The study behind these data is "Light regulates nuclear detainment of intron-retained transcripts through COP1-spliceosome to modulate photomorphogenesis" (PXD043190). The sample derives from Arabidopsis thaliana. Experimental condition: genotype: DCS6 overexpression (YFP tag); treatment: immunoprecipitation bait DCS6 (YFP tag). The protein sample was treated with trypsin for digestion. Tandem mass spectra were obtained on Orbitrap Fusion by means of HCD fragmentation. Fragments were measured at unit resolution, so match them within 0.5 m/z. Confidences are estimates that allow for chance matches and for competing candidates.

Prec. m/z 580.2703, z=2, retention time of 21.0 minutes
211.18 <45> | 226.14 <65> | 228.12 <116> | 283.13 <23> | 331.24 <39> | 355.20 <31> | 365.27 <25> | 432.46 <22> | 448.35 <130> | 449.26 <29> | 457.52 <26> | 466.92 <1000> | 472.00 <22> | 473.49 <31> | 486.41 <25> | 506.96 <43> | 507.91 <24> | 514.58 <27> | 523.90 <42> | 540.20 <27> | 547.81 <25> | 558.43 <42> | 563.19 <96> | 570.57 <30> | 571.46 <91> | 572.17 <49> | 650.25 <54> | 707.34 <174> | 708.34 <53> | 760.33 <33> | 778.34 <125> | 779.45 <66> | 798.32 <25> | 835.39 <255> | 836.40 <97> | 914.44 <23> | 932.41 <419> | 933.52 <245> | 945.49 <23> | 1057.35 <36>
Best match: INPGAGSDSGER
Match probability: 99%
Modified residues: none | Chemical formula: C45H74N16O20 | Precursor error: -0.4 ppm | Bond coverage: 8 of 11 | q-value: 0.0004 | Measured neutral mass: 1158.526 Da | Cleavage: one end was not made by the enzyme
Explained peaks:
ion	m/z
y10^2	466.92
y10	932.41
y9	835.39
y10 iso1	933.52
y7	707.34
y4	448.35
y8	778.34
b2	228.12
y9 iso1	836.40
y5	563.19
precursor-H2O^2	571.46
y8 iso1	779.45
y6	650.25
y7 iso1	708.34
b2-NH3	211.18
y11^2	523.90
y8-H2O	760.33
y4 iso1	449.26
b4-NH3	365.27
y10-H2O	914.44